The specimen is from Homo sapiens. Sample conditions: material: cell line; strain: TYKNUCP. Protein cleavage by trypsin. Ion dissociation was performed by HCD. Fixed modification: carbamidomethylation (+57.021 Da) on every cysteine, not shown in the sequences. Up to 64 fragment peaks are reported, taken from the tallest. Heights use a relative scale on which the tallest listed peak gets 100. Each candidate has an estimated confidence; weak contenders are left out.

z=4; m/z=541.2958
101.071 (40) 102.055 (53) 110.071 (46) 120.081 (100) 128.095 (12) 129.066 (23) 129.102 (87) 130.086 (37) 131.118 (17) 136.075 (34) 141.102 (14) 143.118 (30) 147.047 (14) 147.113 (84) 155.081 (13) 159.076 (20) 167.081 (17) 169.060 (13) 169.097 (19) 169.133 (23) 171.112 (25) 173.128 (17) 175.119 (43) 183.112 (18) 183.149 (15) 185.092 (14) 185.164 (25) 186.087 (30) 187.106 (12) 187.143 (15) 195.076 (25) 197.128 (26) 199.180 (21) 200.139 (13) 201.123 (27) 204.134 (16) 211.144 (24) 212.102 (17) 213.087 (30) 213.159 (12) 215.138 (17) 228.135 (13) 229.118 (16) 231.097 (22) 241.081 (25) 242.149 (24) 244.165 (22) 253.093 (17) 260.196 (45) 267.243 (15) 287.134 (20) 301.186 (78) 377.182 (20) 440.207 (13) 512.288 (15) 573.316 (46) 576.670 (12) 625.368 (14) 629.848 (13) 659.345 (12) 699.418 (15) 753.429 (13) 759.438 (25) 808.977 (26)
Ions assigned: 147.11 y1 +K; 260.20 y2 +L; 512.29 y4 +HD; 625.37 y5 +L; 753.43 y6 +Q; 759.44 y13²⁺; 808.98 y14²⁺ +V; 129.10 y1-H2O; 130.09 y1-NH3; 241.08 b2-H2O; 102.06 a1; 231.10 a2; 287.13 int. TGQ; 101.07 immonium Q; 110.07 immonium H
Potential peptides:
#1 EETGQVLERGPVLQLHDLK as its M+1 isotope - 90%
Modifications: none; Molecular formula: C94H157N27O31; Calculated mass: 2160.1539 Da; Matched intensity: 33%; Taxon: Homo sapiens; Precursor neutral mass: 2161.154 Da (M+1 peak)